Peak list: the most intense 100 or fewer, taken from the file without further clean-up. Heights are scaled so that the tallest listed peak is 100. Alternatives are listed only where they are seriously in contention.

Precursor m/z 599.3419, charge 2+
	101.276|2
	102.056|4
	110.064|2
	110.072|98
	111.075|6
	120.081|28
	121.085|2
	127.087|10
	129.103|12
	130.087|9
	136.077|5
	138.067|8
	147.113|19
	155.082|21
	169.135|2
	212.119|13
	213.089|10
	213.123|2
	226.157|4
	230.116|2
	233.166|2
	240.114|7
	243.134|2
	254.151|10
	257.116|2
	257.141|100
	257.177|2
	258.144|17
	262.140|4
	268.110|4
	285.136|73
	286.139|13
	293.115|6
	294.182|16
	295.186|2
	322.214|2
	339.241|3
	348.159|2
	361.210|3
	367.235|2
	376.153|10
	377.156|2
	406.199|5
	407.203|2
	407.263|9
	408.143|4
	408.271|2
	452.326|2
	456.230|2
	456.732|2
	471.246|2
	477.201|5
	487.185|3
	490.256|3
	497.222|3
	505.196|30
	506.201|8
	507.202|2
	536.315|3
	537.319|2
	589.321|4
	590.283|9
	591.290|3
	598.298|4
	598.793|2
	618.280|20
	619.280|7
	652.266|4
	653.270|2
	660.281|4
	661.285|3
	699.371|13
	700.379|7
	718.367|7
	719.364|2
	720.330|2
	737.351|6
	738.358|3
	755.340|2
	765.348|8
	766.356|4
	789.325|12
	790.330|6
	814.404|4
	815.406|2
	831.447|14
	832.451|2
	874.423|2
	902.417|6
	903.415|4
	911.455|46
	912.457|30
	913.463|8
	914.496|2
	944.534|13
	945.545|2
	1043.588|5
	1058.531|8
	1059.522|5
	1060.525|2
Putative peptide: GPVLLEVEVDK
Assignment confidence: 99%
Lower-ranked matches: none found
Modified residues: none; Molecular formula: C54H92N12O18; Bond coverage: 9 of 10; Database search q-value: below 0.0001; Source protein: Acetolactate synthase catalytic subunit, mitochondrial (ILV2, P07342); Neutral mass: 1196.669 Da; Order not fixed by the main ion series: G1-P2
Assigned peaks: 147.113 = y_1; 262.140 = y_2; 361.210 = y_3; 490.256 = y_4; 589.321 = y_5; 718.367 = y_6; 831.447 = y_7; 944.534 = y_8; 155.082 = b_2; 254.151 = b_3; 367.235 = b_4; 129.103 = y_1-18; 130.087 = y_1-17; 127.087 = a_2; 226.157 = a_3; 339.241 = a_4; 102.056 = immonium E; 719.364 = y_6+i; 832.451 = y_7+i; 945.545 = y_8+i

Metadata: Species of origin: Saccharomyces cerevisiae. Experimental condition: material: mitochondria; genotype: wild type; method: Orbitrap Exploris 480, DDA positive mode. The proteins had been digested by trypsin. The peptide ions were fragmented by HCD.